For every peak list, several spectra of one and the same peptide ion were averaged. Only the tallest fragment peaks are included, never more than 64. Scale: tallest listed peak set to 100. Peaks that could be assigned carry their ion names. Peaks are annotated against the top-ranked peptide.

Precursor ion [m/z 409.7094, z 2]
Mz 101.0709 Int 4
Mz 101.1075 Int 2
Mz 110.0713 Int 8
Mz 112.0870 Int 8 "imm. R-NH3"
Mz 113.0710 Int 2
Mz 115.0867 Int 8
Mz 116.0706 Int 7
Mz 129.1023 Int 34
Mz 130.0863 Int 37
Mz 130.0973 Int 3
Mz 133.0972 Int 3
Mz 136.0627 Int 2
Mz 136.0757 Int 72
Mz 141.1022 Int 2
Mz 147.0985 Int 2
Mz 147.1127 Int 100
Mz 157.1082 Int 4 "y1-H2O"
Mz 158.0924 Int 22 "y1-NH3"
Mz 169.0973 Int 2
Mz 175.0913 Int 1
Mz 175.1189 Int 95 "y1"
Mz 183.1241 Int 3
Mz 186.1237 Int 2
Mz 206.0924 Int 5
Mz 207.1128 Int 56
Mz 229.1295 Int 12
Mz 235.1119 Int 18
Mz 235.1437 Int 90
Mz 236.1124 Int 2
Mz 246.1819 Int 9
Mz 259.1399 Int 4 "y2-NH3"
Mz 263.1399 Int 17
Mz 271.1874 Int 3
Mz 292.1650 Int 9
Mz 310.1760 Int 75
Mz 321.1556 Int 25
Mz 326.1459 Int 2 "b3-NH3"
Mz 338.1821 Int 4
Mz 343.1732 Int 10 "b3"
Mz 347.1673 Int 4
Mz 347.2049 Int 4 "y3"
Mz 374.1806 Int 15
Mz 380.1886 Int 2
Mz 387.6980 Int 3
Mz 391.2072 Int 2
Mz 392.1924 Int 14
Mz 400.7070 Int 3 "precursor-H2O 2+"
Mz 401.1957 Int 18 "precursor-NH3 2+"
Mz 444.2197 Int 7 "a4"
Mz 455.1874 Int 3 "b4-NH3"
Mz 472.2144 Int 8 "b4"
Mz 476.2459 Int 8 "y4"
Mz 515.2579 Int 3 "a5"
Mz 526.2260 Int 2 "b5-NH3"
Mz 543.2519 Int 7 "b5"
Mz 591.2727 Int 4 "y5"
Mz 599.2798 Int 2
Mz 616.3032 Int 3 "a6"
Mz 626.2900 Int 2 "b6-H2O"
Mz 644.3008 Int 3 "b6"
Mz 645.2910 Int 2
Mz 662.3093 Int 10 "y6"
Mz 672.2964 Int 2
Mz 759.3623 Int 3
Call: RADEATR (secure)
PTMs: none
Monoisotopic mass: 817.4042 Da
Share of listed intensity explained: 26%
Backbone bonds with an ion: 6 of 6
Source protein: Ribonuclease R (rnr, P21499)
Location: 622-628

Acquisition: The sample is from Escherichia coli. MS2 fragmentation method: HCD.